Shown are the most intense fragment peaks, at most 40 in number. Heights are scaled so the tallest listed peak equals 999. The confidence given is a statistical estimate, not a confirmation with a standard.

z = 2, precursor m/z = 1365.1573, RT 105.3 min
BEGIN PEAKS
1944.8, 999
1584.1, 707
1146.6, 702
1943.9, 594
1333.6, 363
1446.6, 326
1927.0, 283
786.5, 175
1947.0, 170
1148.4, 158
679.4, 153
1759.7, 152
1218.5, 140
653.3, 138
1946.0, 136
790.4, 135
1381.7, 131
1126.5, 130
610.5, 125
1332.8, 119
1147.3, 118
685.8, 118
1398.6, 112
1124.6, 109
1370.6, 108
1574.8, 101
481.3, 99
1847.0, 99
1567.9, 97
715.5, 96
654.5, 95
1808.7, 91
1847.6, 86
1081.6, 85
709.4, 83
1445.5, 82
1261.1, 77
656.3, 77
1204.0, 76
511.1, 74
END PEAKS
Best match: ITNC[+57.0215]LLAPSANELGEPQEEQSC[+57.0215]IR (prob. 90%)
Modified residues: carbamidomethylation on C4 and carbamidomethylation on C22 | Chemical formula: C112H185N33O42S2 | Calculated mass: 2728.2796 Da | Explained intensity: 40% | Bonds covered: 8 of 23 | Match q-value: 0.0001 | Protein: Ion-translocating oxidoreductase complex subunit C (rsxC, P58324) | Order taken from the database: I1-L6, A10-N11, G14-E15, P16-R24
Explained peaks:
  715.5 b6
  786.5 b7
  1146.6 y9
  1332.8 y11
  1445.5 y12
  1574.8 y13
  1584.1 b15
  1759.7 y15
  1847.0 y16
  1927.0 y17-NH3
  1943.9 y17

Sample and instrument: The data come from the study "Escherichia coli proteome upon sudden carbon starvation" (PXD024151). The specimen is from Escherichia coli. Recorded for this sample: material: cells. Protein digestion was performed with trypsin. Setup: LTQ Orbitrap Elite, CID. Fragment m/z values are accurate only to about 0.5.